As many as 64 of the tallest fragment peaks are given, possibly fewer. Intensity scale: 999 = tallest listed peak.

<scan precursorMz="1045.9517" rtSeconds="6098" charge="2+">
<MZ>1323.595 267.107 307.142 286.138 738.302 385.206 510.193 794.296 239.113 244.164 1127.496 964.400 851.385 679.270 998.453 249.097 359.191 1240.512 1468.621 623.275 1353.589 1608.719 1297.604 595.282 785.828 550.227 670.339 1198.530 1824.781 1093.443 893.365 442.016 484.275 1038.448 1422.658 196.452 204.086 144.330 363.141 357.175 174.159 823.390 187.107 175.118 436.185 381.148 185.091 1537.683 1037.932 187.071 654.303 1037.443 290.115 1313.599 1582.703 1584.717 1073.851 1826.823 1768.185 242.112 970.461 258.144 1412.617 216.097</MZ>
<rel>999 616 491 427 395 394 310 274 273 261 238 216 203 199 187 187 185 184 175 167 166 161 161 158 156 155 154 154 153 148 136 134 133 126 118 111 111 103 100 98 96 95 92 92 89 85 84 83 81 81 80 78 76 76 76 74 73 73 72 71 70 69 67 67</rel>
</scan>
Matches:
- HENEIDLFEAVDENEC[Carbamidomethyl]K | 99%
Chemical formula: C87H131N23O35S
Mass error: -0.5 ppm
Taxon: Sparus aurata
Neutral mass: 2089.889 Da
Residues whose order the peaks leave open: H1-E2, C16-K17
Fragment matches: 307.142 is y2+ | 436.185 is y3+ | 550.227 is y4+ | 679.270 is y5+ | 794.296 is y6+ | 893.365 is y7+ | 964.400 is y8+ | 1093.443 is y9+ | 1240.512 is y10+ | 1353.589 is y11+ | 1468.621 is y12+ | 1824.781 is y15+ | 267.107 is b2+ | 381.148 is b3+ | 510.193 is b4+ | 623.275 is b5+ | 738.302 is b6+ | 851.385 is b7+ | 998.453 is b8+ | 1127.496 is b9+ | 1198.530 is b10+ | 1297.604 is b11+ | 1412.617 is b12+ | 290.115 is y2-NH3+ | 249.097 is b2-H2O+ | 363.141 is b3-H2O+ | 239.113 is a2+ | 595.282 is a5+ | 823.390 is a7+ | 970.461 is a8+ | 1037.443 is prec-NH3++ | 286.138 is int. AVD | 357.175 is int. NEI

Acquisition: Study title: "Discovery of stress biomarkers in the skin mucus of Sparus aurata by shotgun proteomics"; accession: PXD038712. The biological source of the sample is Sparus aurata. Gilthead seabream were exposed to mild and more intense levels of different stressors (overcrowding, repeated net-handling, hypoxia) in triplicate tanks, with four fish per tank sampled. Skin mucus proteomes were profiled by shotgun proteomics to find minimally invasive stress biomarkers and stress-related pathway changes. The sample: material: skin mucus; treatment: hypoxia. The sample was digested using trypsin. The instrument was Q Exactive.